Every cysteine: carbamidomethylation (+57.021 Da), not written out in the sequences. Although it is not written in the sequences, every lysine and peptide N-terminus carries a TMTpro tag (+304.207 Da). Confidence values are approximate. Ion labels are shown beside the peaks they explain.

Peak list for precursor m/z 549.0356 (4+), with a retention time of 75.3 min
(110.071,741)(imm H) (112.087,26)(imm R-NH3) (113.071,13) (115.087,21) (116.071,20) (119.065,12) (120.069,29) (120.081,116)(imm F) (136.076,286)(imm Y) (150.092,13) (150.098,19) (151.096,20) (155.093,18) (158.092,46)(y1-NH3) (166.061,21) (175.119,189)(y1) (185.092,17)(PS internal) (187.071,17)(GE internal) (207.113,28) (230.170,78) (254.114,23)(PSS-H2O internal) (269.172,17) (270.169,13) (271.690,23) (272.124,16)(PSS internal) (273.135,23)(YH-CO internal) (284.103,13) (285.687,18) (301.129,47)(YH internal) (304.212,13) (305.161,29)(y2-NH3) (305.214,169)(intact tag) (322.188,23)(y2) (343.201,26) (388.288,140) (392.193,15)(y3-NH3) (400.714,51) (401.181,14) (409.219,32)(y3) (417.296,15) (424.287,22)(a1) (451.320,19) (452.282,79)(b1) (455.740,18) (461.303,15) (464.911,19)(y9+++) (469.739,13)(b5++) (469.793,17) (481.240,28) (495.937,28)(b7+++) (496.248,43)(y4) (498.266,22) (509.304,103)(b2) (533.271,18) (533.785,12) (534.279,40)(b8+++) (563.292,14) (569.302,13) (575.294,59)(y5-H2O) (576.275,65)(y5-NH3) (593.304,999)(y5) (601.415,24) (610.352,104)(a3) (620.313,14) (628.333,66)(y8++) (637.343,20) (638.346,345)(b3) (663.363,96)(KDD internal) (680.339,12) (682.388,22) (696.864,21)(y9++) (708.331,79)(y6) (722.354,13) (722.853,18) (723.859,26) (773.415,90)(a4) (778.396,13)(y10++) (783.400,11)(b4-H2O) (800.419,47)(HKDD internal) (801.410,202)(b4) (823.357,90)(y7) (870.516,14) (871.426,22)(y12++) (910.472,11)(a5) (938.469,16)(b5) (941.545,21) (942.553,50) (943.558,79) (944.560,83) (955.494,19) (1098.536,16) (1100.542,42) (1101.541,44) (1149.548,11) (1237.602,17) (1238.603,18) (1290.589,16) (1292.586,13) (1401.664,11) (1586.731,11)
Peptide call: FGEYHKDDPSSFR 99%
Precursor error: -0.7 ppm | Share of listed intensity explained: 76% | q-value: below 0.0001 | From protein: Protein transport protein Sec23A (SEC23A, Q15436) | Taxon: Homo sapiens | Residues whose order the peaks leave open: none

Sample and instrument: The analysed material came from Homo sapiens. Digested with trypsin. Which instrument and fragmentation? Orbitrap Exploris 480 and HCD.